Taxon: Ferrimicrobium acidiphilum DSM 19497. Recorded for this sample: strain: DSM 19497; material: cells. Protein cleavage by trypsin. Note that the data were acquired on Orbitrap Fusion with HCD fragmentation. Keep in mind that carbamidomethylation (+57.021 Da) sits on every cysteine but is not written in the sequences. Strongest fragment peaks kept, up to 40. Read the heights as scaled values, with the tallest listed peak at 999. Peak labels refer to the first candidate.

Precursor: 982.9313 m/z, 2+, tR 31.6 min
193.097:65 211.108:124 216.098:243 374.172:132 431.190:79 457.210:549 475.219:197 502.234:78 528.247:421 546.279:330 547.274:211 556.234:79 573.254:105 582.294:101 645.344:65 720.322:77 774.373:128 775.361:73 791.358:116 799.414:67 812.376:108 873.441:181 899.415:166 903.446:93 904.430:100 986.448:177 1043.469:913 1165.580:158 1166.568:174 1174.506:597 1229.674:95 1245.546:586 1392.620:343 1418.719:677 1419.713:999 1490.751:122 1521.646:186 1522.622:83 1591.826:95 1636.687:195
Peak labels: y5 = 582.29; y7 = 812.38; y8 = 899.42; y9 = 986.45; y10 = 1043.47; y11 = 1174.51; y12 = 1245.55; y13 = 1392.62; y14 = 1521.65; y15 = 1636.69; b2 = 216.10; b5 = 573.25; b6 = 720.32; b7 = 791.36; b5-NH3 = 556.23
Suggested sequence: TNLDEFAMGSSTENSAYK [secure]
Modifications: none
Formula: C82H125N21O33S
Precursor error: +0.6 ppm
Share of listed intensity explained: 43%
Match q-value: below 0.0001
Measured neutral mass: 1963.848 Da
Order taken from the database: T1-N2, T12-E13, N14-K18